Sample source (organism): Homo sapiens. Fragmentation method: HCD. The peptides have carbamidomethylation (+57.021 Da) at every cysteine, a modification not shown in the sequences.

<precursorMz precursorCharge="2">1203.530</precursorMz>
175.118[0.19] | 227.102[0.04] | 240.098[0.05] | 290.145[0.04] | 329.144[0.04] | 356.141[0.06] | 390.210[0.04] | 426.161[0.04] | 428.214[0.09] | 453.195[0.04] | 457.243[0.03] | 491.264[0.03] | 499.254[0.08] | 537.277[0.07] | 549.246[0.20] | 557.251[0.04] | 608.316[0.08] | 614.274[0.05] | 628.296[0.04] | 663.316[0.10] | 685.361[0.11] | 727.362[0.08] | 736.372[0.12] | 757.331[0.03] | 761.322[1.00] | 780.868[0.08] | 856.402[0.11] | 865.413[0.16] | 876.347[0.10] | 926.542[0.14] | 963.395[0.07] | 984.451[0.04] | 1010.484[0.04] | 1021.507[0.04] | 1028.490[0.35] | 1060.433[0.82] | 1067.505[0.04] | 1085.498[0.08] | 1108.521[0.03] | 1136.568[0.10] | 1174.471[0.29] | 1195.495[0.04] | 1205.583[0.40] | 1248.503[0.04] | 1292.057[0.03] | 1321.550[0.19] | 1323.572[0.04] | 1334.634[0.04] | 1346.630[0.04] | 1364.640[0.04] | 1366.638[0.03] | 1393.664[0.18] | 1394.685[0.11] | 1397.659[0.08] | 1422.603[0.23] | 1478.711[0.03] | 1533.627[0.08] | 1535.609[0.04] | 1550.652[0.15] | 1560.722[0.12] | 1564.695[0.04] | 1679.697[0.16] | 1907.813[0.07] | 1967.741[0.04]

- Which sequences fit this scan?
  VAEQADLEQTFNPSDPDCVDR (confidence 99%)

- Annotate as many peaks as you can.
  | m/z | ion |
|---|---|
| 175.118 | y1 +R |
| 290.145 | y2 +D |
| 549.246 | y4 +CV |
| 761.322 | y6 +PD |
| 876.347 | y7 +D |
| 963.395 | y8 +S |
| 1060.433 | y9 +P |
| 1174.471 | y10 +N |
| 1321.550 | y11 +F |
| 1422.603 | y12 +T |
| 1550.652 | y13 +Q |
| 1679.697 | y14 +E |
| 1907.813 | y16 +DL |
| 428.214 | b4 |
| 499.254 | b5 +A |
| 614.274 | b6 +D |
| 727.362 | b7 +L |
| 856.402 | b8 +E |
| 984.451 | b9 +Q |
| 1085.498 | b10 +T |
| 1346.630 | b12 +FN |
| 1533.627 | y13-17 |
| 1067.505 | b10-18 |
| 329.144 | int AEQ |

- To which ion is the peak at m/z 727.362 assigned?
  The ion b7 gives the peak at m/z 727.362; it corresponds to the first 7 residues (VAEQADL), charge 1+.